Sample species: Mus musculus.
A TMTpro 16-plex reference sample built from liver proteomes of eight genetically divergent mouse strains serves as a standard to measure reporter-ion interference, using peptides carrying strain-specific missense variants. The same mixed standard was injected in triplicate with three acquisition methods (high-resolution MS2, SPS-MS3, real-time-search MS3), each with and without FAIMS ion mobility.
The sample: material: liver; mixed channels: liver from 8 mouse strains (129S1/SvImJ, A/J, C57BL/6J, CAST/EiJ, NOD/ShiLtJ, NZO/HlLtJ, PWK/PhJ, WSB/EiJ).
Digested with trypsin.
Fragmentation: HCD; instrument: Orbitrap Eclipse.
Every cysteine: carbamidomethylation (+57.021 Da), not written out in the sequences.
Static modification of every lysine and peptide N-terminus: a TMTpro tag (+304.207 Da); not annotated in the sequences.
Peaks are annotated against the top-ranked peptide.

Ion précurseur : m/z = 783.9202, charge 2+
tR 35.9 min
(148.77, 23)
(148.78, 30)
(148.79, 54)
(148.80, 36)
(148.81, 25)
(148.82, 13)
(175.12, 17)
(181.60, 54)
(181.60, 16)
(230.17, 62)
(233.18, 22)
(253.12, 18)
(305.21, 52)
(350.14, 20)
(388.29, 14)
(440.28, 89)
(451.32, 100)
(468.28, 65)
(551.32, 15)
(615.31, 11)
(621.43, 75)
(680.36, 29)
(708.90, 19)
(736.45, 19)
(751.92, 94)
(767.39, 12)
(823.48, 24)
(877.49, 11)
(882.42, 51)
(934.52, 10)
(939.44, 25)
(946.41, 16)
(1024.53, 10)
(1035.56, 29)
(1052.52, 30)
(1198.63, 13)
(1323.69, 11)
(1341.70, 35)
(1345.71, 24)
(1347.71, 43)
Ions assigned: y(1) at 451.32, p-CH4SO++ at 751.92, a(1) at 440.28, y(3) at 621.43, b(1) at 468.28, tag ion at 305.21, b(5)-CH4SO at 882.42, b(7)-CH4SO at 1052.52, b(3)-CH4SO at 680.36, y(7)-CH4SO at 1035.56, b(6)-CH4SO at 939.44, y(5) at 823.48, y(4) at 736.45, b(5) at 946.41, b(2)-CH4SO at 551.32, b(4)-CH4SO at 767.39, b(2) at 615.31, y(6)-H2O at 934.52
First choice: YM[Oxidation]ESDGIK
Estimated confidence: 99%
Next best: none in contention
Modified residues: oxidation on M2; Formula: C56[13C]14H113N11[15N]4O22S; Monoisotopic mass: 1565.8256 Da; Precursor error: +0.1 ppm; Share of listed intensity explained: 57%; Bonds covered: 6 of 7; Protein match: Carbamoyl-phosphate synthase [ammonia], mitochondrial (Cps1, Q8C196); Order not shown by the fragments: G6-I7